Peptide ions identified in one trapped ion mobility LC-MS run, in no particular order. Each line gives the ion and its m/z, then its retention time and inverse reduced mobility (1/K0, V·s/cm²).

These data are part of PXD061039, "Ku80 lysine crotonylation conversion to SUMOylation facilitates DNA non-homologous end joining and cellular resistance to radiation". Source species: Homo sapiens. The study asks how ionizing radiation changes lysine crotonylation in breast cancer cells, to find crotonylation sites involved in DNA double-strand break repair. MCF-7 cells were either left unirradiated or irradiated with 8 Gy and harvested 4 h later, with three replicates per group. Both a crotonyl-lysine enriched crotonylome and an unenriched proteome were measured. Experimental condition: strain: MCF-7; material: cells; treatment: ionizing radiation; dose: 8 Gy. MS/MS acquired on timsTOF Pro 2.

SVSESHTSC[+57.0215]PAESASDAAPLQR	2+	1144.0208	12.3	1.215
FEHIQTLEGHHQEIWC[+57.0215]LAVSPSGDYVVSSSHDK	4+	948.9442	47.1	1.130
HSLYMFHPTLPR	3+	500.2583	31.5	0.871
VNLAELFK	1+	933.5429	53.7	1.183
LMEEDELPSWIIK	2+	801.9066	68.9	1.065
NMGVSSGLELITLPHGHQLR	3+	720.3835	48.1	0.982
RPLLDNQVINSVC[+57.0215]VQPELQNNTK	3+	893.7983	48.4	0.988
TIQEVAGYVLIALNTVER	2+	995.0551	87.4	1.300
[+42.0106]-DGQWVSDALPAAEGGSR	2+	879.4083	50.9	1.108
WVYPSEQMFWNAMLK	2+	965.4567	80.8	1.164
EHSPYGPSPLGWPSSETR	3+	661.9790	34.9	0.859
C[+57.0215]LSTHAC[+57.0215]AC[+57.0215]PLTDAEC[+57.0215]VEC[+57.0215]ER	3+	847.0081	28.0	0.967
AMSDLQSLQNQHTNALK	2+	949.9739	23.5	1.188
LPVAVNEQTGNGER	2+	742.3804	14.9	1.002
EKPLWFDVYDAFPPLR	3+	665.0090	80.2	0.846
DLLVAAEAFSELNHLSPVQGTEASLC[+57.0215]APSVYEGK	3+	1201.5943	83.3	1.141
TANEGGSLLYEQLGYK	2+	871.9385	44.0	1.105
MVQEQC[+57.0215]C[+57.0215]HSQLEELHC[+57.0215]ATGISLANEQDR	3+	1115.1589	34.8	1.100
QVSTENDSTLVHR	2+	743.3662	7.3	1.033